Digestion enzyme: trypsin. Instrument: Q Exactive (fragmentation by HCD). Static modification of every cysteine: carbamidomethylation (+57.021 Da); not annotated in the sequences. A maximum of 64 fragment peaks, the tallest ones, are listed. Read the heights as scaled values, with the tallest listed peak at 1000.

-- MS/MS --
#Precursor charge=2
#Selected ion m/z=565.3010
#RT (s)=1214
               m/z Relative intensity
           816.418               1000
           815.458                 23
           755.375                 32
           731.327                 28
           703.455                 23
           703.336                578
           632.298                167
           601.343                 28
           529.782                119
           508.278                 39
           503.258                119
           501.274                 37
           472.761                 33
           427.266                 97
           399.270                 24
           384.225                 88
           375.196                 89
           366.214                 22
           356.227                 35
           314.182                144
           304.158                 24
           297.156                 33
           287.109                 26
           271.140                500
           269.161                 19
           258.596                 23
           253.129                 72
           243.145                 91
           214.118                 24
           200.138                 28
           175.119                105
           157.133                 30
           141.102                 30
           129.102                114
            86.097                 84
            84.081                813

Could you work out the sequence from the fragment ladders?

A precursor at m/z 565.3010 with charge 2+ means a neutral mass of 1128.587 Da.

In the y series, reading runs from the C-terminus and begins at water plus a proton (19.018):
y1 175.119: +156.101 = R
y2 304.158: +129.039 = E
y3 375.196: +71.038 = A
y4 503.258: +128.062 = Q
y5 632.298: +129.040 = E
y6 703.336: +71.038 = A
y7 816.418: +113.082 = L/I
Remaining mass between the last y ion and MH+: 313.18 = unidentified residues

b-ion ladder, read starting at the N-terminus, from a single proton (1.007):
b ion 314.182: +313.175 = unidentified residues
b ion 427.266: +113.084 = L/I

These steps get as far as [gap 313.175]LAEQAER, leaving the gaps open. Leu and Ile weigh the same, so both are written L.

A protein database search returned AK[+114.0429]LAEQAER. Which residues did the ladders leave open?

313.175: AK[+114.0429], 313.175 by calculation
Calculated mass 1128.589 Da; observed 1128.587 Da.

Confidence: firm
Annotation:
mz,ion
816.418,y7
703.336,y6
632.298,y5
314.182,b2
503.258,y4
529.782,y8(2+)
175.119,y1
427.266,b3
375.196,y3
86.097,immonium L/I
356.227,int. K[+114.0429]L
297.156,b2-NH3
304.158,y2
399.270,a3